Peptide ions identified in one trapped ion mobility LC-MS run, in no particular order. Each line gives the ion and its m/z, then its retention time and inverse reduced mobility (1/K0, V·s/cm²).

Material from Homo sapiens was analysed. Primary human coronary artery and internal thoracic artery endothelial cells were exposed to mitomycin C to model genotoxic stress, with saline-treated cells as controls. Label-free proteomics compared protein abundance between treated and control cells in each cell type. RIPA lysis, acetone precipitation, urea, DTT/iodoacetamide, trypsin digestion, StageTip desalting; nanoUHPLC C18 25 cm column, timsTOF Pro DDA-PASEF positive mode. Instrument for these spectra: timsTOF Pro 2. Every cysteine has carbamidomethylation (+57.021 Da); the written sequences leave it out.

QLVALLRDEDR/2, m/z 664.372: 26.7 min, 1/K0 0.995
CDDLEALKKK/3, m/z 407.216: 9.6 min, 1/K0 0.720
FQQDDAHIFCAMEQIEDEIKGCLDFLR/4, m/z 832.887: 62.9 min, 1/K0 0.993
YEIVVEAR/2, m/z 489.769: 20.8 min, 1/K0 0.845
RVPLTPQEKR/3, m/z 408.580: 7.8 min, 1/K0 0.744
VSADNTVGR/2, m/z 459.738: 6.8 min, 1/K0 0.767
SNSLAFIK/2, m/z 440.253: 26.0 min, 1/K0 0.785
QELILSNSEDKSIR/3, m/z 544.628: 20.1 min, 1/K0 0.893
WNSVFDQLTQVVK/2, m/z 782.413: 55.6 min, 1/K0 1.077
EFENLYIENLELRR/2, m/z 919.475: 44.2 min, 1/K0 1.157
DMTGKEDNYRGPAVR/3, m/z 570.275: 10.4 min, 1/K0 0.868
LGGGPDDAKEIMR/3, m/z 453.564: 16.2 min, 1/K0 0.719
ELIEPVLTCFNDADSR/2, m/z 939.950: 47.9 min, 1/K0 1.134
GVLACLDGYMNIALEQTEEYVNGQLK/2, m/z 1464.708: 63.3 min, 1/K0 1.380
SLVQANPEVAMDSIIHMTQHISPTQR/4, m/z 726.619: 57.5 min, 1/K0 0.954
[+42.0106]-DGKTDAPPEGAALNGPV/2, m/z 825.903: 29.4 min, 1/K0 1.064
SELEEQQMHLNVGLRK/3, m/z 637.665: 23.8 min, 1/K0 0.894
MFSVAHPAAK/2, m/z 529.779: 14.1 min, 1/K0 0.879
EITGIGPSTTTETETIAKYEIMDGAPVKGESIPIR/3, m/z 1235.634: 50.2 min, 1/K0 1.292
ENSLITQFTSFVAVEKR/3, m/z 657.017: 56.1 min, 1/K0 0.893
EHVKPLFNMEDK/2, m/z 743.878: 19.6 min, 1/K0 1.015
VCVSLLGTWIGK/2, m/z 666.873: 54.1 min, 1/K0 0.957
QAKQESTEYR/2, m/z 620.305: 5.4 min, 1/K0 0.910
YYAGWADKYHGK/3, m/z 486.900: 13.1 min, 1/K0 0.766
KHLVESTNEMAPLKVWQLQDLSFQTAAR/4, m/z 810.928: 50.6 min, 1/K0 1.005
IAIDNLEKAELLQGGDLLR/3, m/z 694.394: 51.5 min, 1/K0 0.994
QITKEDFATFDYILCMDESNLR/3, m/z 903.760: 57.7 min, 1/K0 1.114
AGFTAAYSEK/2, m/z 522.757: 14.1 min, 1/K0 0.869
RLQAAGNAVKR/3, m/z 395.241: 6.1 min, 1/K0 0.744
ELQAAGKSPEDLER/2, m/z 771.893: 13.4 min, 1/K0 1.029
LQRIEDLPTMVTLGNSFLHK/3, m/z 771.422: 52.9 min, 1/K0 1.042
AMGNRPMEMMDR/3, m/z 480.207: 16.4 min, 1/K0 0.744
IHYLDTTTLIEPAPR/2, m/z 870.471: 35.9 min, 1/K0 1.117
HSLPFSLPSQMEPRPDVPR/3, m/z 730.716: 40.1 min, 1/K0 0.990
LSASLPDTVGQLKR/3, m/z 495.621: 27.9 min, 1/K0 0.776
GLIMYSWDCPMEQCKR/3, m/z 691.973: 40.5 min, 1/K0 0.904
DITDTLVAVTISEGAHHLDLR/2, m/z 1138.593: 57.9 min, 1/K0 1.392
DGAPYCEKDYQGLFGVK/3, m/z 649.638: 35.5 min, 1/K0 0.859
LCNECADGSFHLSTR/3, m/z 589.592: 18.7 min, 1/K0 0.878
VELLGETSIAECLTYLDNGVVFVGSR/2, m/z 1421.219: 61.8 min, 1/K0 1.398
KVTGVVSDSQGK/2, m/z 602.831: 7.0 min, 1/K0 0.918
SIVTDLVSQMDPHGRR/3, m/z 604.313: 44.5 min, 1/K0 0.839
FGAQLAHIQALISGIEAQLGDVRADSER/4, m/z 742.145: 61.9 min, 1/K0 1.043
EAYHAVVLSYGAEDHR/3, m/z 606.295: 19.5 min, 1/K0 0.914
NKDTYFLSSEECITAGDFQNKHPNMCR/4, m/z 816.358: 31.3 min, 1/K0 1.022
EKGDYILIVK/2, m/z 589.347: 26.5 min, 1/K0 0.919
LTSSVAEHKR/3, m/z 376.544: 5.6 min, 1/K0 0.718
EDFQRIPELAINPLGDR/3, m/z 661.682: 49.4 min, 1/K0 0.852
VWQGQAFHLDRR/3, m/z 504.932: 20.0 min, 1/K0 0.794
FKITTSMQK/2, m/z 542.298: 15.7 min, 1/K0 0.878
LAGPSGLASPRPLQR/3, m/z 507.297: 21.8 min, 1/K0 0.845
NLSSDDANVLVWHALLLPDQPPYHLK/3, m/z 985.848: 58.1 min, 1/K0 1.162
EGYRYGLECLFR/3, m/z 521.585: 41.8 min, 1/K0 0.819
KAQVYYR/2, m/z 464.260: 7.1 min, 1/K0 0.831
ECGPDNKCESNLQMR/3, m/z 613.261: 10.2 min, 1/K0 0.863
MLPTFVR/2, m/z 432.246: 30.8 min, 1/K0 0.791
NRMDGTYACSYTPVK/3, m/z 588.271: 16.1 min, 1/K0 0.854
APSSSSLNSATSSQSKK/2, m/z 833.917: 7.0 min, 1/K0 1.125